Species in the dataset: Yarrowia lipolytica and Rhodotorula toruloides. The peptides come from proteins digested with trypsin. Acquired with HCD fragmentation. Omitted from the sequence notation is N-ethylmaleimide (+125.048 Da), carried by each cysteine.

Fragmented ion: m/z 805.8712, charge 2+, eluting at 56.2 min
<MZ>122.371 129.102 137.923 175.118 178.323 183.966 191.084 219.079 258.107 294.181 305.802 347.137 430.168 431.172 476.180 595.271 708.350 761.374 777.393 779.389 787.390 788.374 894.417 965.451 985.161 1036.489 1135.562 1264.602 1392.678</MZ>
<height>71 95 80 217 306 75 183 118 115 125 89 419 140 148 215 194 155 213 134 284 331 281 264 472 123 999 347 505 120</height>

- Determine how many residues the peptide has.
  15 residues in total.

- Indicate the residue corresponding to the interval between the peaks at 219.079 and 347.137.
  Peak-to-peak difference 128.058; matches glutamine (Q), residue mass 128.059.

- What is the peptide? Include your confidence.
  M[+15.9949]AQEVAADALGDEFK (prob. 0.99)

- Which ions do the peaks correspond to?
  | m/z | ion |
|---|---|
| 294.181 | y2 +FK |
| 595.271 | y5 +GDE |
| 708.350 | y6 +L |
| 779.389 | y7 +A |
| 894.417 | y8 +D |
| 965.451 | y9 +A |
| 1036.489 | y10 +A |
| 1135.562 | y11 +V |
| 1264.602 | y12 +E |
| 219.079 | b2 +M[+15.9949]A |
| 347.137 | b3 +Q |
| 476.180 | b4 +E |
| 129.102 | y1-H2O |
| 761.374 | y7-H2O |
| 191.084 | a2 |
| 258.107 | QE internal |

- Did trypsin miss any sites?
  Zero.

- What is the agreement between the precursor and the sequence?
  Against the calculated m/z of 805.8720, the error is -1.0 ppm.

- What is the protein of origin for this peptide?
  40S ribosomal protein S6 (RHTO0S_20e01816g, A0A061BFS2, Rhodotorula toruloides), residues 32 to 46 (other genes whose proteins hold it: 3).